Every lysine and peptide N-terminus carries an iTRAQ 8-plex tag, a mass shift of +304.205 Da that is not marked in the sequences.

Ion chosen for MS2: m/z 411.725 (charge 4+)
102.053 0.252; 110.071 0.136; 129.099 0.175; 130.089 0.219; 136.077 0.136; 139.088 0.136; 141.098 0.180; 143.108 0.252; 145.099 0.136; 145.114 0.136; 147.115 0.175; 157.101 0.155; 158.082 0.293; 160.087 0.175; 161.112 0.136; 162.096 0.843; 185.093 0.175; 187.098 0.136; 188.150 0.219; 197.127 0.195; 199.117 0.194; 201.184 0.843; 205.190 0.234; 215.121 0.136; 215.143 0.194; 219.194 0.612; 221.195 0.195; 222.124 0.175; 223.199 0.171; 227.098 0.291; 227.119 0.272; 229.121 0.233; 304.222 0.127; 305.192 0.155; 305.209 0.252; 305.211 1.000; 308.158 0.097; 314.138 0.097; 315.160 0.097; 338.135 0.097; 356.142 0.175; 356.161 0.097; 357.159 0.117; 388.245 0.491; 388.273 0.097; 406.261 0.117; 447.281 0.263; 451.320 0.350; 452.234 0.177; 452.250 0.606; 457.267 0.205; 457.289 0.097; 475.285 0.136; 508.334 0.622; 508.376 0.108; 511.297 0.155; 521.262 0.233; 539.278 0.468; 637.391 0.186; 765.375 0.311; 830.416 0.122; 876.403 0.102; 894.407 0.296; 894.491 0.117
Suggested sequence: M[+15.9949]SPEELEGK
Match probability: 99%
PTMs: oxidation on M1
Bonds covered: 7 of 8
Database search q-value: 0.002
Source protein: 2-oxoglutarate synthase (TEU_08755, A0A097QVB9)
Organism: Thermococcus eurythermalis
Observed mass: 1642.871 Da
Order not fixed by the main ion series: P3-E4
Fragment assignments:
m/z 102.053: Imm-E
m/z 305.211: tag ion
m/z 314.138: internal SPE
m/z 338.135: internal PEE-H2O
m/z 356.142: internal PEE
m/z 451.320: y1
m/z 452.250: b1
m/z 475.285: b2-CH4SO
m/z 508.334: y2
m/z 511.297: a2
m/z 521.262: b2-H2O
m/z 539.278: b2
m/z 637.391: y3
m/z 765.375: b4
m/z 830.416: b5-CH4SO
m/z 876.403: b5-H2O
m/z 894.407: b5

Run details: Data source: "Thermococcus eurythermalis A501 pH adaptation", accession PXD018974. Derived from Thermococcus eurythermalis. Experimental condition: strain: A501; material: cells; medium: Thermococcales rich medium; time: mid-exponential phase; mixed conditions: pH 4, pH 7 (control), pH 9; genome: CP008887-CP008888. Proteolysis was carried out with trypsin. The instrument was TripleTOF 5600.